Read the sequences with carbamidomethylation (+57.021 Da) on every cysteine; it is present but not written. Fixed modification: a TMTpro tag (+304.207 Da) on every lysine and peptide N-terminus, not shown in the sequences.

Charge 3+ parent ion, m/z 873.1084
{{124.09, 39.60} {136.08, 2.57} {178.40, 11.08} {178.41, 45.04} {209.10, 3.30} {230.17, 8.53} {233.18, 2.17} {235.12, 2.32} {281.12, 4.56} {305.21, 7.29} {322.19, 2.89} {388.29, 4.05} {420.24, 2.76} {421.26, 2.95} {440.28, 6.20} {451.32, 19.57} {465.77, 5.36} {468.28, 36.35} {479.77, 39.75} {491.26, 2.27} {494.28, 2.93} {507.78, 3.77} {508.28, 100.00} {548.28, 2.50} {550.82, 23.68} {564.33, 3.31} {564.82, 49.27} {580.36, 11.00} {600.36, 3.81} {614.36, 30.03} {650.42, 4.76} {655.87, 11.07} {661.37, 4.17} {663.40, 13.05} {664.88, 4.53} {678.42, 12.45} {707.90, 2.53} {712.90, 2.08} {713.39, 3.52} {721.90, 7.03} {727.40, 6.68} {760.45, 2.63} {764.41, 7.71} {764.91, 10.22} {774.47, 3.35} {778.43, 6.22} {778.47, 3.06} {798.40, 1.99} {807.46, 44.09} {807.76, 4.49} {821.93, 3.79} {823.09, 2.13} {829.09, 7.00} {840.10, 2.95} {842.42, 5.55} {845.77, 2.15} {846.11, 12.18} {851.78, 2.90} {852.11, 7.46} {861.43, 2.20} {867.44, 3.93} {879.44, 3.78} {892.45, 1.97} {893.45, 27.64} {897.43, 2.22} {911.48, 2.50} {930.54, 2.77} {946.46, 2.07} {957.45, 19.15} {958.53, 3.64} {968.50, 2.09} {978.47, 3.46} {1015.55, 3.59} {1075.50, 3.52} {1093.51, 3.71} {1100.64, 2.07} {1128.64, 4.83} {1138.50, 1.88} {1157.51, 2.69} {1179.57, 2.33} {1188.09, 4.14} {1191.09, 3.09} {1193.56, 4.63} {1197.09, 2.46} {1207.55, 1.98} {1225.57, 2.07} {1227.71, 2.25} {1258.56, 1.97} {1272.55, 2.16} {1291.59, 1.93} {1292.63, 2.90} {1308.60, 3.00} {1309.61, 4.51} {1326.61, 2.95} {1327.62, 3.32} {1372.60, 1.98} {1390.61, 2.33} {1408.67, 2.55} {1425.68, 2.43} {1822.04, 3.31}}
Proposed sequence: YPIEHGIITNW[+31.9898]DDM[+15.9949]EK, 90%
PTMs: dioxidation on W11 and oxidation on M14 | Formula: C104[13C]14H179N23[15N]4O37S | Calculated mass: 2616.3027 Da | Error: +0.3 ppm | Share of listed intensity explained: 39% | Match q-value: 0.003
Peak labels: imm(Y) = 136.08; tag ion = 305.21; int HGII = 421.26; a1 = 440.28; y1 = 451.32; b1 = 468.28; y2 = 580.36; b8++ = 614.36; a3 = 650.42; b9-H2O++ = 655.87; y3-CH4SO = 663.40; b9++ = 664.88; b3 = 678.42; b10-H2O++ = 712.90; b10-NH3++ = 713.39; b10++ = 721.90; y3 = 727.40; y4-CH4SO = 778.43; b4 = 807.46; b11-H2O++ = 821.93; y4 = 842.42; precursor-CH4SO+++ = 851.78; precursor-CH4SO+++ isotope = 852.11; precursor-NH3+++ = 867.44; b12-H2O++ = 879.44; y5-CH4SO = 893.45; y5 = 957.45; y6-H2O = 1157.51; y7-CH4SO = 1225.57; b8 = 1227.71; y8-CH4SO = 1326.61; y8-CH4SO isotope = 1327.62; y8-H2O = 1372.60; y8 = 1390.61

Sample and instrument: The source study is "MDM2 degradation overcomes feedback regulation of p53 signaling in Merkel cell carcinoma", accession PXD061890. Organism of origin: Homo sapiens. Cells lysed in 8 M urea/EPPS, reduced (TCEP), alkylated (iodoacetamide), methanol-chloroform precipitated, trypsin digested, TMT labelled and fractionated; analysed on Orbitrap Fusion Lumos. Protein cleavage by trypsin. The spectra come from Orbitrap Fusion Lumos, and fragmentation was by HCD.